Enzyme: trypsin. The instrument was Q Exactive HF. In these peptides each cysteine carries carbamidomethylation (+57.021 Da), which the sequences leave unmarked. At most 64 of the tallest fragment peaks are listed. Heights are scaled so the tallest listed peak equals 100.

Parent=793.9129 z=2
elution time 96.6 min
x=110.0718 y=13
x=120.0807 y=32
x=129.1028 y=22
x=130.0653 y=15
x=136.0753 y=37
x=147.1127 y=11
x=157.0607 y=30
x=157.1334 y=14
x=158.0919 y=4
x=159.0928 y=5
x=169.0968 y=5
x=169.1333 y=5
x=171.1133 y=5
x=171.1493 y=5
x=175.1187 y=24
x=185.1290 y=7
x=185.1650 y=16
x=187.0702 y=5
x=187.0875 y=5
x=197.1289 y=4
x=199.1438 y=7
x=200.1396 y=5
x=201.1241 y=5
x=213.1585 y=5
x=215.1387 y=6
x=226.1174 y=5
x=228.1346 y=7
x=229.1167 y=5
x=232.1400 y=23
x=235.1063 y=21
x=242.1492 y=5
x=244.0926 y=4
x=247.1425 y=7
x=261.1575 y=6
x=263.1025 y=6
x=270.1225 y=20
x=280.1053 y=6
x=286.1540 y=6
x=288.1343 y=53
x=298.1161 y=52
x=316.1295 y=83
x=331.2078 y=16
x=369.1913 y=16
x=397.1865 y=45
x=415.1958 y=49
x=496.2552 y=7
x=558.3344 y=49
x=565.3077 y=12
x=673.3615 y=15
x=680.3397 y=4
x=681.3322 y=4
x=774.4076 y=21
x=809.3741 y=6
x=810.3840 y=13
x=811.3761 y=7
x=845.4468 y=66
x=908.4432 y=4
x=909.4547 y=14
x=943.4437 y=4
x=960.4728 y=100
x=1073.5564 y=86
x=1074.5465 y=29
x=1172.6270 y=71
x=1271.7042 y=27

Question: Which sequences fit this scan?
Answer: EWVVIDATDQVVGR, 0.99

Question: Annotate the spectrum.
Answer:
- 175.1187: y1
- 232.1400: y2
- 331.2078: y3
- 558.3344: y5
- 673.3615: y6
- 774.4076: y7
- 845.4468: y8
- 960.4728: y9
- 1073.5564: y10
- 1172.6270: y11
- 1271.7042: y12
- 316.1295: b2
- 415.1958: b3
- 158.0919: y1-17
- 943.4437: y9-17
- 298.1161: b2-18
- 397.1865: b3-18
- 496.2552: b4-18
- 288.1343: a2
- 171.1493: int VV-28
- 185.1650: int VI-28
- 187.0702: int DA
- 199.1438: int VV
- 200.1396: int QV-28
- 201.1241: int ID-28
- 213.1585: int VI
- 228.1346: int QV
- 229.1167: int ID
- 244.0926: int DQ
- 286.1540: int WV
- 159.0928: W immonium
- 1074.5465: y10 M+1

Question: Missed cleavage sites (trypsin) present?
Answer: None were missed.

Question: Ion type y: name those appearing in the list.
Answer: y1, y2, y3, y5, y6, y7, y8, y9, y10, y11 and y12.